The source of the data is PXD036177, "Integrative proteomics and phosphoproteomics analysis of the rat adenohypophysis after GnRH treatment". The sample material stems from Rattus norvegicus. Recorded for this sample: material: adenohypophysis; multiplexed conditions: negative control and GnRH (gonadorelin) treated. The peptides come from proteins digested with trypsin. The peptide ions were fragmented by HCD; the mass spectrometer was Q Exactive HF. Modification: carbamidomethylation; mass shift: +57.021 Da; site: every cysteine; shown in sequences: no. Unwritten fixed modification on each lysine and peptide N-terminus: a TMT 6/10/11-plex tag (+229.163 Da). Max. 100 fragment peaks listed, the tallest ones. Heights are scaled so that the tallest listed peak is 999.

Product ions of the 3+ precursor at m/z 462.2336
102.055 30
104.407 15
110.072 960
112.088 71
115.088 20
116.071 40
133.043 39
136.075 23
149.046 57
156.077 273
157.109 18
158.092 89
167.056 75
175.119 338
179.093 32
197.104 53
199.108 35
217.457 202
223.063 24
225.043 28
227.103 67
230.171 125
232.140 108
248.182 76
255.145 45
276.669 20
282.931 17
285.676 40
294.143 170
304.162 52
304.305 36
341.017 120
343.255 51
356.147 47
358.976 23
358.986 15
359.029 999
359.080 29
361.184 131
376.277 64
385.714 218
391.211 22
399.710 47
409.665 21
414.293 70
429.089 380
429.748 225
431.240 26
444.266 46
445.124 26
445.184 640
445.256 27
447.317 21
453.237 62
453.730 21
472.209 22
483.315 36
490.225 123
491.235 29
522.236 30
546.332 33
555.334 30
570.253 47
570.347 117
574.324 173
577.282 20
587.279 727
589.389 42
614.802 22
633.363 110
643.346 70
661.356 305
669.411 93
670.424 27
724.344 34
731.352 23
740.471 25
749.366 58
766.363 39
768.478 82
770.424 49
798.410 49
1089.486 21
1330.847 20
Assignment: LACSHPEEGR [99%]
Mods: only the fixed ones
Formula: C54[13C]4H94N17[15N]O19S
Calculated mass: 1383.6768 Da
Share of listed intensity explained: 45%
Cleavages seen: 9 of 9
Source protein: Neuron-specific vesicular protein calcyon (Caly, P58821)
Taxon: Rattus norvegicus
Measured neutral mass: 1383.679 Da
Stretches of unproven order: none
Fragment annotation: 102.06 (immonium E), 110.07 (immonium H), 112.09 (immonium R-NH3), 133.04 (immonium C(cam)), 157.11 (y1-H2O), 158.09 (y1-NH3), 175.12 (y1), 230.17 (intact tag), 232.14 (y2), 294.14 (y5++), 343.26 (b1), 356.15 (internal-PEE), 361.18 (y3), 399.71 (b5++), 414.29 (b2), 490.23 (y4), 546.33 (a3), 570.25 (y5-NH3), 574.32 (b3), 577.28 (b8++), 587.28 (y5), 633.36 (a4), 643.35 (b4-H2O), 661.36 (b4), 724.34 (y6), 770.42 (a5), 798.41 (b5)